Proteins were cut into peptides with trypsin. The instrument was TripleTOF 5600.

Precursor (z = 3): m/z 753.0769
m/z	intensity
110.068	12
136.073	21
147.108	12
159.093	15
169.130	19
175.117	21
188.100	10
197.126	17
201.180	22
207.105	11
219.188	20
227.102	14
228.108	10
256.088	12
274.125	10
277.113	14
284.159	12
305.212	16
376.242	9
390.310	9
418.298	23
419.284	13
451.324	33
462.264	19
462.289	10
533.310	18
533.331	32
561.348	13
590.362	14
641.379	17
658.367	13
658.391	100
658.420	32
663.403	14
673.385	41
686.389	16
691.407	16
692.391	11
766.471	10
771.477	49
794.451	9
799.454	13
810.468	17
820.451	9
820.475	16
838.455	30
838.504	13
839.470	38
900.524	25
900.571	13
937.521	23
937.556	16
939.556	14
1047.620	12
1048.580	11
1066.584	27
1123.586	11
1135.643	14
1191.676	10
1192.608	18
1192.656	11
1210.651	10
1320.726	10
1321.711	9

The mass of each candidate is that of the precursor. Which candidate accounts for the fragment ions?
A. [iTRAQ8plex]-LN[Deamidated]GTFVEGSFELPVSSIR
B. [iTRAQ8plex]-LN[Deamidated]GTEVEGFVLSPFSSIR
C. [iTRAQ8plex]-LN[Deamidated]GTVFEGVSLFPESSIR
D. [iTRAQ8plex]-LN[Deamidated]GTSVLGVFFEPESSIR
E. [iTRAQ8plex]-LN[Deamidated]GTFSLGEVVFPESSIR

Answer: A

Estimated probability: 0.98
Fragment ions:
175.12: y1
284.16: int(PVS)
305.21: cleaved tag
418.30: b1
462.26: y4
533.33: b2
658.39: y6
673.39: b4-18
771.48: y7
810.47: a5
820.45: b5-18
838.46: b5
900.52: y8
937.52: b6
1048.58: b7-18
1066.58: b7
1123.59: b8
1192.61: b9-18